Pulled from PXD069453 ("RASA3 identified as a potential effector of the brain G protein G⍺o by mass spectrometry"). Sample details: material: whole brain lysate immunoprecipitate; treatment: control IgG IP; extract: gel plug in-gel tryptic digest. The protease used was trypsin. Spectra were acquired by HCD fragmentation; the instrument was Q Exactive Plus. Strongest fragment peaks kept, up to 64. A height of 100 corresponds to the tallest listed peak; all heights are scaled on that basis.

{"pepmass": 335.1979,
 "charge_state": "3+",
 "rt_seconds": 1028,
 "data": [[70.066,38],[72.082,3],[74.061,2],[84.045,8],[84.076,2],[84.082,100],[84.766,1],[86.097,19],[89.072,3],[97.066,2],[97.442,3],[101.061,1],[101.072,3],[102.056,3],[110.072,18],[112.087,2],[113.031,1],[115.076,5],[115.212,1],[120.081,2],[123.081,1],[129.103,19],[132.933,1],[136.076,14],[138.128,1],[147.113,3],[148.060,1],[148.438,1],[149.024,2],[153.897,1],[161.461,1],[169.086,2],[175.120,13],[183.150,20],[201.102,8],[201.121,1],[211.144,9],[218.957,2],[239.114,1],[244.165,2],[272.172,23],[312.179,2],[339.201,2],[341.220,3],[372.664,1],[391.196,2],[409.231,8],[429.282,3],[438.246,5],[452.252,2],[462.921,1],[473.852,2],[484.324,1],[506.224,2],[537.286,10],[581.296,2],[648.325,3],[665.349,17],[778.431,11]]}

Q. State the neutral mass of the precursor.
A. 1002.572 Da, found by subtracting 1.00728 from the m/z and multiplying the difference by 3.

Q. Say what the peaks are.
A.
mz,ion
175.120,y1
272.172,y2
409.231,y3
537.286,y4
665.349,y5
778.431,y6
438.246,y7++
648.325,y5-NH3
339.201,int(PLQ)
70.066,immonium P
84.045,immonium Q-NH3
84.082,immonium K-NH3
86.097,immonium L/I
101.072,immonium Q
110.072,immonium H
112.087,immonium R-NH3

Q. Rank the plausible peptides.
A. KPLQQHPR [high, 99%]

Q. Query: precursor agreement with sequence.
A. Taking 335.1980 as the calculated m/z, the error equals -0.4 ppm.

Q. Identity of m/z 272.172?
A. That's y2 at m/z 272.172, in other words the last 2 residues (PR), charge 1+.

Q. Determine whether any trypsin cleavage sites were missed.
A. No, none.

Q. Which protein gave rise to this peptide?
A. Sorbin and SH3 domain-containing protein 1 (Sorbs1, Q62417), residues 861 to 868.